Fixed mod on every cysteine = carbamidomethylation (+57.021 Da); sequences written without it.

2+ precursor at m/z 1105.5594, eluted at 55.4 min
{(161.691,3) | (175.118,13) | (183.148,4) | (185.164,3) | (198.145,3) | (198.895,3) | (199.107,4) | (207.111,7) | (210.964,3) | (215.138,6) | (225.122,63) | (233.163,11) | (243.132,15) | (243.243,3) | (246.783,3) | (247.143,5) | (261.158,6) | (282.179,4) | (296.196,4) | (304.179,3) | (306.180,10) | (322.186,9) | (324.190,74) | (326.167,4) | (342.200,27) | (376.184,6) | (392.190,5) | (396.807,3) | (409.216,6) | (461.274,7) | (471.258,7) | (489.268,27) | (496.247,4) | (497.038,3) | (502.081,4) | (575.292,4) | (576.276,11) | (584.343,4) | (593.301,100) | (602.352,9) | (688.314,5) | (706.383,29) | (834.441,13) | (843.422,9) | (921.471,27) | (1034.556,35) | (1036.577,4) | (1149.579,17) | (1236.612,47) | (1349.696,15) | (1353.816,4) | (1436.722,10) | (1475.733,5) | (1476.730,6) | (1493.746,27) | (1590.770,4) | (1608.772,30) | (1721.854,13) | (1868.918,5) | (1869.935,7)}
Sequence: (ac)-VTVFIDGSLSDLSQLPSSFR (0.75)
Observed mass: 2209.104 Da
Annotated peaks:
| m/z | ion |
|---|---|
| 175.12 | y1 |
| 215.14 | a2 |
| 225.12 | b2-H2O |
| 233.16 | int(FI-CO) |
| 243.13 | b2 |
| 247.14 | int(VF) |
| 261.16 | int(FI) |
| 322.19 | y2 |
| 324.19 | b3-H2O |
| 342.20 | b3 |
| 376.18 | int(FID) |
| 392.19 | y3-NH3 |
| 409.22 | y3 |
| 461.27 | a4 |
| 471.26 | b4-H2O |
| 489.27 | b4 |
| 496.25 | y4 |
| 575.29 | y10++ |
| 576.28 | y5-NH3 |
| 584.34 | b5-H2O |
| 593.30 | y5 |
| 602.35 | b5 |
| 706.38 | y6 |
| 834.44 | y7 |
| 843.42 | b8-H2O |
| 921.47 | y8 |
| 1034.56 | y9 |
| 1149.58 | y10 |
| 1236.61 | y11 |
| 1349.70 | y12 |
| 1436.72 | y13 |
| 1475.73 | y14-H2O |
| 1476.73 | y14-NH3 |
| 1493.75 | y14 |
| 1590.77 | y15-H2O |
| 1608.77 | y15 |
| 1721.85 | y16 |
| 1868.92 | y17 |
| 1869.94 | y17 iso1 |

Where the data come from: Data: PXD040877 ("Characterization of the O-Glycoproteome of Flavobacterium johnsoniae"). The sample comes from Flavobacterium johnsoniae UW101. Recorded for this sample: strain: UW101; material: soluble fraction; extract: SDS-PAGE gel bands, trypsin digest. Peptides were generated by digestion with trypsin. Spectra from Orbitrap Fusion Lumos.